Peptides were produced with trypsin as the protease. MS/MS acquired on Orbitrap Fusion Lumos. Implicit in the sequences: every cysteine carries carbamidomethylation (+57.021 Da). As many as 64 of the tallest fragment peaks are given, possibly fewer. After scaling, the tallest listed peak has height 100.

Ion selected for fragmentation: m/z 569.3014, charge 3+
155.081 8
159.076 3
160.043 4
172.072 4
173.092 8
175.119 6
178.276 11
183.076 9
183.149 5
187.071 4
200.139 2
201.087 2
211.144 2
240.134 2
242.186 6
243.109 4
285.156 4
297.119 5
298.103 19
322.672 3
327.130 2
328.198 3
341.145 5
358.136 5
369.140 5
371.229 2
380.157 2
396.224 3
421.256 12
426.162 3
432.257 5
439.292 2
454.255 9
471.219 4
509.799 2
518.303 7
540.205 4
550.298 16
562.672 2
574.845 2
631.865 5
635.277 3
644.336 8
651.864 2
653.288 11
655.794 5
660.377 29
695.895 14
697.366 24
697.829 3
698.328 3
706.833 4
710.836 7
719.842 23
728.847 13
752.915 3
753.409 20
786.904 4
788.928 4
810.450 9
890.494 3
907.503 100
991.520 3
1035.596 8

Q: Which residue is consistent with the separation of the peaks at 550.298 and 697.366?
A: Taking the difference yields 147.068, in agreement with phenylalanine (F), residue mass 147.068.

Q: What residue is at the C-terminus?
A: R, that is, arginine.

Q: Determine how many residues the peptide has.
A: 15 residues long.

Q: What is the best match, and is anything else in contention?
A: EAN[+0.9840]AGNLKPLFEFVR
Confidence: 99%
Close rivals: n/a

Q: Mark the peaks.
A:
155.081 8 none
159.076 3 internal-AN[+0.9840]-CO
160.043 4 none
172.072 4 internal-GN
173.092 8 a2
175.119 6 y1
178.276 11 none
183.076 9 b2-H2O
183.149 5 internal-PL-CO
187.071 4 internal-AN[+0.9840]
200.139 2 none
201.087 2 b2
211.144 2 internal-PL
240.134 2 none
242.186 6 internal-LK
243.109 4 internal-AGN
285.156 4 internal-GNL
297.119 5 none
298.103 19 b3-H2O
322.672 3 none
327.130 2 none
328.198 3 none
341.145 5 none
358.136 5 internal-N[+0.9840]AGN
369.140 5 b4-H2O
371.229 2 none
380.157 2 none
396.224 3 none
421.256 12 y3
426.162 3 b5-H2O
432.257 5 none
439.292 2 none
454.255 9 y7^2+
471.219 4 none
509.799 2 none
518.303 7 y8^2+
540.205 4 b6-H2O
550.298 16 y4
562.672 2 none
574.845 2 y9^2+
631.865 5 y10^2+
635.277 3 none
644.336 8 none
651.864 2 y11-NH3^2+
653.288 11 b7-H2O
655.794 5 none
660.377 29 y11^2+
695.895 14 y12^2+
697.366 24 y5
697.829 3 none
698.328 3 none
706.833 4 none
710.836 7 none
719.842 23 none
728.847 13 none
752.915 3 none
753.409 20 y13^2+
786.904 4 none
788.928 4 y14^2+
810.450 9 y6
890.494 3 none
907.503 100 y7
991.520 3 b10-H2O
1035.596 8 y8

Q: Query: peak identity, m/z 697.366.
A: m/z 697.366 is y5: the last 5 residues (FEFVR), charge 1+.